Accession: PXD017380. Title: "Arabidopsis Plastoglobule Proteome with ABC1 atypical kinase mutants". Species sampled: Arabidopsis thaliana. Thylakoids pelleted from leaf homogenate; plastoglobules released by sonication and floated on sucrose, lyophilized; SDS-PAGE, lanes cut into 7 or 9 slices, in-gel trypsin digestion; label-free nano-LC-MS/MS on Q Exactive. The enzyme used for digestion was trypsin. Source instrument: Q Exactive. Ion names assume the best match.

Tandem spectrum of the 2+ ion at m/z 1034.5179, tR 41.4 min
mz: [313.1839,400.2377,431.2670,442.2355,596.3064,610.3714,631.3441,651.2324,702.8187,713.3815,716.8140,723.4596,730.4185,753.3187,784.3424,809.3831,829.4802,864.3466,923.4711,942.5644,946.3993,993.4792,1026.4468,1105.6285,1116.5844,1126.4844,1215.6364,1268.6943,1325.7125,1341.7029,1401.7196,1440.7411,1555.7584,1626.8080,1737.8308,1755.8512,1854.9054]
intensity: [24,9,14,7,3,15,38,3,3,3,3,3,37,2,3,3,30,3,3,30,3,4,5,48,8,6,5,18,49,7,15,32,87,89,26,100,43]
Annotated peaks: [(313.1839, "b3"), (431.2670, "y4"), (442.2355, "b4"), (631.3441, "y6"), (713.3815, "y7-NH3"), (730.4185, "y7"), (829.4802, "y8"), (942.5644, "y9"), (1105.6285, "y10"), (1126.4844, "b10"), (1268.6943, "y11"), (1325.7125, "y12"), (1440.7411, "y13"), (1555.7584, "y14"), (1626.8080, "y15"), (1737.8308, "y16-H2O"), (1755.8512, "y16"), (1854.9054, "y17")]
Ranked matches:
1. NVVEADDGYYLVVAENGLK (secure)
Monoisotopic mass: 2067.0161 Da; Share of listed intensity explained: 87%; Bonds covered: 13 of 18; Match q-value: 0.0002; Observed mass: 2067.021 Da; Residues whose order the peaks leave open: N1-V2, A14-E15, N16-K19